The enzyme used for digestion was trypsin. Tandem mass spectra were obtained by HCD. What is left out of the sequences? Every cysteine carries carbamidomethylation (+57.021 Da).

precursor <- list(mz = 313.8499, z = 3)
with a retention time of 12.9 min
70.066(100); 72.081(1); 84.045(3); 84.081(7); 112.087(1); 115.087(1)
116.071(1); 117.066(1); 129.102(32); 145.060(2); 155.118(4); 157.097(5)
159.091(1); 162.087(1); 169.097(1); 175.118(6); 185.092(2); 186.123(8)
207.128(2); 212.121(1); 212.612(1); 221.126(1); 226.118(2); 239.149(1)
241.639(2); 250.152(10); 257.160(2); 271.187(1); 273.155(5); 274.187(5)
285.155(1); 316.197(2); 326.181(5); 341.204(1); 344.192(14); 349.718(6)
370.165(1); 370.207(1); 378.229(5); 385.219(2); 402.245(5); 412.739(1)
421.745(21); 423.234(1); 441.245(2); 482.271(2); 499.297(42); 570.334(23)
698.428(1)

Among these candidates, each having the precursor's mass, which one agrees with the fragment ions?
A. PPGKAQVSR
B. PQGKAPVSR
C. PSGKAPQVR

Best fit: C
b and y ions that find a matching peak: 2 for A, 5 for B and 14 for C.

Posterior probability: 99%
Peak assignments: 70.066 is imm(P) | 499.297 is y4 | 570.334 is y5 | 421.745 is y8^2+ | 344.192 is SGKA internal | 250.152 is y4^2+ | 186.123 is GK internal | 84.081 is imm(K-NH3) | 349.718 is y6^2+ | 175.118 is y1 | 402.245 is y3 | 273.155 is SGK internal | 157.097 is a2 | 274.187 is y2 | 378.229 is y7^2+ | 84.045 is imm(Q-NH3) | 185.092 is b2 | 482.271 is y4-NH3 | 385.219 is y3-NH3 | 257.160 is y2-NH3 | 145.060 is SG internal | 241.639 is y4-NH3^2+ | 441.245 is b5 | 226.118 is PQ internal | 341.204 is y6-NH3^2+ | 221.126 is b5^2+ | 698.428 is y6 | 212.612 is b5-NH3^2+ | 423.234 is b5-H2O | 169.097 is AP internal | 112.087 is imm(R-NH3) | 72.081 is imm(V) | 117.066 is SG-CO internal | 412.739 is y8-H2O^2+ | 370.207 is b4 | 212.121 is b5-H2O^2+